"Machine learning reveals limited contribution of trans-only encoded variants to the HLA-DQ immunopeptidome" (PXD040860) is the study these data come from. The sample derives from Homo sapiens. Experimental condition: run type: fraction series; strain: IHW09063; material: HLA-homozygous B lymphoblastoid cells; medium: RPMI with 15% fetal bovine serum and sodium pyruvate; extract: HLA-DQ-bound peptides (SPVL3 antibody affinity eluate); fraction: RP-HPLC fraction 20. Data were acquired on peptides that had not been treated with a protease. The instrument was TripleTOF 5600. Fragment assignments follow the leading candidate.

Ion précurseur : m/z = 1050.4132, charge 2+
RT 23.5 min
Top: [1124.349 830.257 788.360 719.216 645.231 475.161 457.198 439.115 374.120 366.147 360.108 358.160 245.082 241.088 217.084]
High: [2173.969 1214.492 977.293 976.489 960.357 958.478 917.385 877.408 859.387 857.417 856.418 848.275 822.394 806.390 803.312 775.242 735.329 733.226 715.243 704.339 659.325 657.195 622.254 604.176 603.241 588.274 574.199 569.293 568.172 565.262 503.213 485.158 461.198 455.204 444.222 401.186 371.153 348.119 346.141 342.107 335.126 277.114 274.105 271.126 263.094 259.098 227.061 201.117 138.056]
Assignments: 259.10 [y2-H2O], 277.11 [y2], 358.16 [b3], 588.27 [b5-H2O], 735.33 [b6], 788.36 [b7-H2O], 806.39 [b7], 859.39 [b8-H2O], 877.41 [b8], 958.48 [b9-H2O], 976.49 [b9], 1124.35 [y9]
Putative peptide: LEDFTEAAVDEDDEDEEE (prob. 0.90)
Modified residues: none
Chemical formula: C85H122N18O44
Monoisotopic mass: 2098.7862 Da
Precursor error: +12.2 ppm
Explained intensity: 20%
Bonds covered: 6 of 17
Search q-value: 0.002
From protein: Amyloid beta precursor like protein 2 (APLP2, Q06481)
Position in protein: 246-263
Stretches of unproven order: L1-D3, F4-E6, D10-E16